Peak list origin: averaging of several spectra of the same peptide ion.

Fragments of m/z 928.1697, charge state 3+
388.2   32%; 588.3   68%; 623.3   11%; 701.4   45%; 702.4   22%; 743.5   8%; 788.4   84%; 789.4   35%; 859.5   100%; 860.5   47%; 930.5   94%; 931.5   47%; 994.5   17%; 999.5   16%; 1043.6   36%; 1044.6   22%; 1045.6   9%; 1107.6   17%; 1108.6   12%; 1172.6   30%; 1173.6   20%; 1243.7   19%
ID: NGIAIGNTPGVLTETTAELAASLSLAAAR
Match probability: 90%
Next best: none close
Modifications: none
Explained intensity: 96%
Cleavages seen: 11 of 28
Order taken from the database: N1-V11, T13-T16, S24-L25, A26-R29
Assignments:
ion	m/z
y9	859.5
y10	930.5
y8	788.4
y6	588.3
y9 iso1	860.5
y10 iso1	931.5
y7	701.4
y11	1043.6
y8 iso1	789.4
y4	388.2
y12	1172.6
y11 iso1	1044.6
y7 iso1	702.4
y12 iso1	1173.6
y13	1243.7
b11	994.5
b12	1107.6
b12 iso1	1108.6
b7-NH3	623.3

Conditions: The sample material stems from Zea mays. The data were collected using HCD fragmentation. Fragments were measured at unit resolution, so match them within 0.5 m/z.